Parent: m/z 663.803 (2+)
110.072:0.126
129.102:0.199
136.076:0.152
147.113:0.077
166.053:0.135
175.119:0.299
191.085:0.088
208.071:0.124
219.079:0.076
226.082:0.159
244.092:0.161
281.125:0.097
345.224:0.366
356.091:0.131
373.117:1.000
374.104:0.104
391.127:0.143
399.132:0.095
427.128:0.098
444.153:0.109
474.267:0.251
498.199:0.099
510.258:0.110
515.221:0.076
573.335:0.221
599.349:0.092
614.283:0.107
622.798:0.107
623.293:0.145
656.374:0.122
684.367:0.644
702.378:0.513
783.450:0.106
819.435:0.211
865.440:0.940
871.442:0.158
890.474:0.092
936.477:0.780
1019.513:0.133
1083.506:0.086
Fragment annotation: immonium Y (136.076), y1 (175.119), internal M(+15.99)A-28 (191.085), internal M(+15.99)A (219.079), b2-18 (226.082), b2 (244.092), y3 (345.224), b3-18 (373.117), b3-17 (374.104), b3 (391.127), b4-18 (444.153), y4 (474.267), y5 (573.335), y6-18 (684.367), y6 (702.378), y7 (865.440), y8 (936.477), y9-64 (1019.513), y9 (1083.506)
Proposed peptide: ENM(+15.99)AYT(+27.99)VEGIR 90%
Intensity explained: 71%
Backbone bonds with an ion: 8 of 10
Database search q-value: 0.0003
Protein: Cytochrome b-c1 complex subunit 2, mitochondrial (Uqcrc2, Q9DB77)
Protein positions: 117-127
Organism: Mus musculus
Neutral mass: 1325.591 Da

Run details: Origin (species): Mus musculus. Conditions of this sample: genotype: wild type; material: heart; extract: integral membrane fraction (carbonate-extracted); time: adult. Digestion enzyme: trypsin.